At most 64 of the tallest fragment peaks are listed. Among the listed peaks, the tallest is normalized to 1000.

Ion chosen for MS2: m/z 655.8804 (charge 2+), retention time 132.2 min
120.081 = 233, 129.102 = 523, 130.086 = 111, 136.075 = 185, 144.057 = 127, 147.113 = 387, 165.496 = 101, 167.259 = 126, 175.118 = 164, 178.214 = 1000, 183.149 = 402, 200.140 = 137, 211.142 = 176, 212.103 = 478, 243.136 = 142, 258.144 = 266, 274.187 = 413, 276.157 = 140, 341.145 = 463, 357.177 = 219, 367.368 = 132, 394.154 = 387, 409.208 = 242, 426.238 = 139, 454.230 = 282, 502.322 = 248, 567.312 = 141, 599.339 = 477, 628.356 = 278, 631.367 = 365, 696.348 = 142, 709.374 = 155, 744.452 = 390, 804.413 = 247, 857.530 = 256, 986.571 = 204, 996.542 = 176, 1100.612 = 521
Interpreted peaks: [(147.113, "y1"), (276.157, "y2"), (502.322, "y4"), (631.367, "y5"), (744.452, "y6"), (857.530, "y7"), (986.571, "y8"), (1100.612, "y9"), (599.339, "y10++"), (211.142, "b2"), (454.230, "b4"), (567.312, "b5"), (129.102, "y1-H2O"), (130.086, "y1-NH3"), (258.144, "y2-H2O"), (183.149, "a2"), (212.103, "int. PN"), (243.136, "int. EL"), (341.145, "int. PNE"), (357.177, "int. NEL")]
Top hit: LPNELIELLEK, firm, 99%
Molecular formula: C60H103N13O19
Error: -2.3 ppm
Matched intensity: 59%
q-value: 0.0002
Residues whose order the peaks leave open: none

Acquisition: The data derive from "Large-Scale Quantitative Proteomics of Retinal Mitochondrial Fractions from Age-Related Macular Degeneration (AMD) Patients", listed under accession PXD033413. The sample derives from Homo sapiens. Recorded for this sample: material: retinal pigment epithelium, organelle-enriched fraction; clinical group: early AMD (Minnesota Grading System stage 2). The enzyme used for digestion was trypsin. Data acquired on Orbitrap Fusion Lumos.